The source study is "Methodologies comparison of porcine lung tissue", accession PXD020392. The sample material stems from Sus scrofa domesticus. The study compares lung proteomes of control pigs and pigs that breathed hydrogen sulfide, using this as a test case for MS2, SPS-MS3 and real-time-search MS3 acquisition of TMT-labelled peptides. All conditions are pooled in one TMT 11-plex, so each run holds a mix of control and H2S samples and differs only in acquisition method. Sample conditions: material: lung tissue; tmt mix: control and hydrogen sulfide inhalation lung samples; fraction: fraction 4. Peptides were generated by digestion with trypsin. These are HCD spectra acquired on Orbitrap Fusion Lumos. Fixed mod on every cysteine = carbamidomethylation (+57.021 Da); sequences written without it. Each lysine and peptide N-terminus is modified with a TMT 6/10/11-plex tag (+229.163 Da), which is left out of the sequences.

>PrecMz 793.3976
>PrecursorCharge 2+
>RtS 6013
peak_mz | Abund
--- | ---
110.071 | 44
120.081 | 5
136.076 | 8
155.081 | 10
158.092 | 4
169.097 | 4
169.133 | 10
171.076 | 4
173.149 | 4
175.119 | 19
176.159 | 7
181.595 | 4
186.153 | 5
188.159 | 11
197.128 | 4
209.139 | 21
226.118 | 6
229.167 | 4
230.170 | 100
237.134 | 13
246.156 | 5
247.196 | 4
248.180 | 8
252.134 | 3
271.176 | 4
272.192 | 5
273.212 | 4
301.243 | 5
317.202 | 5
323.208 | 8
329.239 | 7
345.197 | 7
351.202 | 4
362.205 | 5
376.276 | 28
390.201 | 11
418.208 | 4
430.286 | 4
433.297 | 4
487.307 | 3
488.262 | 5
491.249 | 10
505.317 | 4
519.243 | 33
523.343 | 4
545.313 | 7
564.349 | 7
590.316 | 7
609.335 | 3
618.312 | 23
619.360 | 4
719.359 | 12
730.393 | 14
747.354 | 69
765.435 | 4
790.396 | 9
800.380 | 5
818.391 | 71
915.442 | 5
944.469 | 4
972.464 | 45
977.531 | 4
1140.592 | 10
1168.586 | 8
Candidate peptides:
- CEVEAPGPVHVY | near certain
Mods: only the fixed ones
Chemical formula: C68[13C]4H109N16[15N]O21S
Explained intensity: 72%
Cleavage: one end was not made by the enzyme
Marked peaks: 110.071 [imm. H], 136.076 [imm. Y], 155.081 [internal PG], 169.097 [internal AP], 169.133 [internal PV-CO], 197.128 [internal PV], 209.139 [internal VH-CO], 226.118 [internal APG], 230.170 [cleaved tag], 237.134 [internal VH], 252.134 [internal PGP], 351.202 [internal PGPV], 362.205 [a1], 390.201 [b1], 418.208 [y3], 488.262 [internal PGPVH], 491.249 [a2], 519.243 [b2], 590.316 [a3], 618.312 [b3], 719.359 [a4], 747.354 [b4], 790.396 [a5], 800.380 [b5-H2O], 818.391 [b5], 915.442 [b6], 944.469 [a7], 972.464 [b7], 1140.592 [a9], 1168.586 [b9]